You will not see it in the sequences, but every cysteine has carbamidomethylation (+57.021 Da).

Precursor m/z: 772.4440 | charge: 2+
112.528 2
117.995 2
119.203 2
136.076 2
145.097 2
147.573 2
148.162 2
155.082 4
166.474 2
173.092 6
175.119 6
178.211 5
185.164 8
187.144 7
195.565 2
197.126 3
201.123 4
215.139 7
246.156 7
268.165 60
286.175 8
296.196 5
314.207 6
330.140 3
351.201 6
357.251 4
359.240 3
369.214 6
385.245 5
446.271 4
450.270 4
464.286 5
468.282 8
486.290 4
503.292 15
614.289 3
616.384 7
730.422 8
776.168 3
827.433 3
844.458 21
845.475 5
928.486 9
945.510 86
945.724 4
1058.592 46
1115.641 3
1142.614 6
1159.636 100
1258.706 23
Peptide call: ATLVTITNNIGSIAR (confident, 99%)
Elemental formula: C66H118N20O22
Monoisotopic mass: 1542.8730 Da
Precursor error: +0.3 ppm
Matched intensity: 87%
Cleavages seen: 13 of 14
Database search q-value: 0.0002
Observed mass: 1542.873 Da
Order not shown by the fragments: A1-T2
Fragment annotation:
1159.636 → y11
945.510 → y9
268.165 → b3-18
1058.592 → y10
1258.706 → y12
844.458 → y8
503.292 → y5
928.486 → y9-17
468.282 → b5-18
730.422 → y7
286.175 → b3
246.156 → y2
215.139 → internal-TL
187.144 → internal-TL-28
616.384 → y6
175.119 → y1
314.207 → internal-TLV
173.092 → b2
1142.614 → y11-17
385.245 → b4
296.196 → internal-TLV-18
201.123 → internal-VT
486.290 → b5
155.082 → b2-18
357.251 → a4
446.271 → y4
197.126 → internal-TL-18
359.240 → y3
827.433 → y8-17
330.140 → internal-TNN
145.097 → a2

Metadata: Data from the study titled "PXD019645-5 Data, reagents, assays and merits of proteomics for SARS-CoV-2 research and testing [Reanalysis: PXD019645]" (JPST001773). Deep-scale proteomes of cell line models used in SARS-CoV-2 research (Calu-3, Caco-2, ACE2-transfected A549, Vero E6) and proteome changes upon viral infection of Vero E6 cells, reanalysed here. Protein digestion was performed with trypsin. Instrument = Orbitrap Fusion Lumos.